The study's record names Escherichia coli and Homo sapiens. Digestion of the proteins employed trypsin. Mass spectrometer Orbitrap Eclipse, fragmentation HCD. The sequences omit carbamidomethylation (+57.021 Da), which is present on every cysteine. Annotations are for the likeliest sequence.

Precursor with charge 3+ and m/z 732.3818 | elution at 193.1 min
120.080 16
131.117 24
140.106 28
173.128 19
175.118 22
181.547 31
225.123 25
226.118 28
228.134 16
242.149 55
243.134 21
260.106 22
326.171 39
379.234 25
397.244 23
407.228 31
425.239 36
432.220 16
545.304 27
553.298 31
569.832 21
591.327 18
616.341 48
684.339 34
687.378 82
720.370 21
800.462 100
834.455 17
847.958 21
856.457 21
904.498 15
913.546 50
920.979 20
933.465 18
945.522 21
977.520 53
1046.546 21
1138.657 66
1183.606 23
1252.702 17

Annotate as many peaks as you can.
{"175.118": "y1 +R", "432.220": "y3 +QE", "545.304": "y4 +L", "616.341": "y5 +A", "687.378": "y6 +A", "800.462": "y7 +L", "913.546": "y8 +I", "1138.657": "y10 +PQ", "569.832": "y10(2+)", "1252.702": "y11 +N", "225.123": "b2 +[-17.0265]-QL", "326.171": "b3 +T", "425.239": "b4 +V", "553.298": "b5 +Q", "684.339": "b6 +M", "407.228": "b4-18", "397.244": "a4", "226.118": "internal-PQ", "228.134": "internal-VQ", "242.149": "internal-QI", "260.106": "internal-QM"}

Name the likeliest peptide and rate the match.
1. [-17.0265]-QLTVQMMQNPQILAALQER - secure

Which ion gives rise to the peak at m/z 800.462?
You are looking at y7 at m/z 800.462, which corresponds to the last 7 residues (LAALQER), charge 1+.

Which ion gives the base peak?
m/z 800.462 is assigned as y7, that is, the last 7 residues (LAALQER), charge 1+.

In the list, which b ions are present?
b2, b3, b4, b5 and b6.

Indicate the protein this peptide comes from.
Nucleosome assembly protein 1-like 1 (NAP1L1, P55209, Homo sapiens), residues 37 to 55.